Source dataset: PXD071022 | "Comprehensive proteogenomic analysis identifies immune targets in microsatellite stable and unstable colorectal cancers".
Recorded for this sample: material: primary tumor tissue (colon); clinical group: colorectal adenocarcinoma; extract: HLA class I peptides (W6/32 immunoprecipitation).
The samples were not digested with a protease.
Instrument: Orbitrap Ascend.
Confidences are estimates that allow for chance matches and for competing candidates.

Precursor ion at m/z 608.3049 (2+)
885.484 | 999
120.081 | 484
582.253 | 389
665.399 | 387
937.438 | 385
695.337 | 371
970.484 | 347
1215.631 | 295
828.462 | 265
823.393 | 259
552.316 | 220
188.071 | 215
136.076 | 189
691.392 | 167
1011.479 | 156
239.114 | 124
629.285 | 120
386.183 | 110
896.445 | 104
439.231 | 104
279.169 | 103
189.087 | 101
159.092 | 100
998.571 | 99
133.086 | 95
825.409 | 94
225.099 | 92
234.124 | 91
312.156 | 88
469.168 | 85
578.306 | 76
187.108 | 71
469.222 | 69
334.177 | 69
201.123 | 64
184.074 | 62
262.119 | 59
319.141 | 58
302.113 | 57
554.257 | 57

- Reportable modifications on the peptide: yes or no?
  No, none.

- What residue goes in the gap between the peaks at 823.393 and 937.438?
  The residue mass of asparagine (N) is 114.043, which matches the gap of 114.045.

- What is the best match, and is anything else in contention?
  1. SHEDLIQNFL [99%]

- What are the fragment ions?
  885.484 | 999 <?>
120.081 | 484 <F immonium>
582.253 | 389 <b5>
665.399 | 387 <?>
937.438 | 385 <b8>
695.337 | 371 <b6>
970.484 | 347 <?>
1215.631 | 295 <?>
828.462 | 265 <?>
823.393 | 259 <b7>
552.316 | 220 <?>
188.071 | 215 <?>
136.076 | 189 <?>
691.392 | 167 <?>
1011.479 | 156 <?>
239.114 | 124 <?>
629.285 | 120 <?>
386.183 | 110 <?>
896.445 | 104 <?>
439.231 | 104 <?>
279.169 | 103 <y2>
189.087 | 101 <?>
159.092 | 100 <?>
998.571 | 99 <?>
133.086 | 95 <?>
825.409 | 94 <?>
225.099 | 92 <b2>
234.124 | 91 <?>
312.156 | 88 <?>
469.168 | 85 <b4>
578.306 | 76 <?>
187.108 | 71 <?>
469.222 | 69 <b8(2+)>
334.177 | 69 <?>
201.123 | 64 <?>
184.074 | 62 <?>
262.119 | 59 <?>
319.141 | 58 <?>
302.113 | 57 <?>
554.257 | 57 <a5>
Probable co-eluting peptide: THFWGPVANW, charge 2, m/z 607.79; its peaks: 239.114 (b2), 319.141 (y2), 386.183 (b3), 629.285 (b5), 825.409 (b7), 896.445 (b8)